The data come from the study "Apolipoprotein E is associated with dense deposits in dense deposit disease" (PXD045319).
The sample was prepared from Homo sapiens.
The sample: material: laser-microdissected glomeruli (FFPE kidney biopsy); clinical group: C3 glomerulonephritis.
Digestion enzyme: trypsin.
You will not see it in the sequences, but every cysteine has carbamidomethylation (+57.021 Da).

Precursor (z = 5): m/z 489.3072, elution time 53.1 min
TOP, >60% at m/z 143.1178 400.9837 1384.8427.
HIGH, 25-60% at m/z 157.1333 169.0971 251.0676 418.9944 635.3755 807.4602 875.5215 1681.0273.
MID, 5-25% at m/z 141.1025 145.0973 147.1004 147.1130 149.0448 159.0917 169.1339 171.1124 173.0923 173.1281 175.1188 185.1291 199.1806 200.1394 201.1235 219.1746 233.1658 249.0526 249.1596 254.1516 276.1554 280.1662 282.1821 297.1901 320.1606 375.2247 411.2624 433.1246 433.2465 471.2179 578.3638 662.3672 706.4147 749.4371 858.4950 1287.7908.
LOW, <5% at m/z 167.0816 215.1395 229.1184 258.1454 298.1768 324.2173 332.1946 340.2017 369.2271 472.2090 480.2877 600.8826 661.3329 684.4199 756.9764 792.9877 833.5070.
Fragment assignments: a2 at 157.1333, y1 at 175.1188, b2 at 185.1291, int PVG at 254.1516, int PSL-H2O at 280.1662, b3 at 282.1821, int PAK at 297.1901, int PSL at 298.1768, y6 2+ at 340.2017, y3 at 369.2271, int PSLL at 411.2624, b6 at 578.3638, y11 2+ at 600.8826, y6-NH3 at 662.3672, y13-NH3 2+ at 684.4199, y14 2+ at 756.9764, y8-NH3 at 858.4950, y8 at 875.5215, y12 at 1287.7908, y13 at 1384.8427, y16 at 1681.0273
Possible peptides:
* ALPAKPALPAKPSLLVPVGPRPPR (high)
Elemental formula: C115H196N32O26 | Error: -0.1 ppm | Matched intensity: 37% | Cleavages seen: 12 of 23 | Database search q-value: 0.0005 | Residues the ladder does not order: A1-L2, A4-P6, A7-L8, P9-A10, L14-V16, P17-V18, G19-R21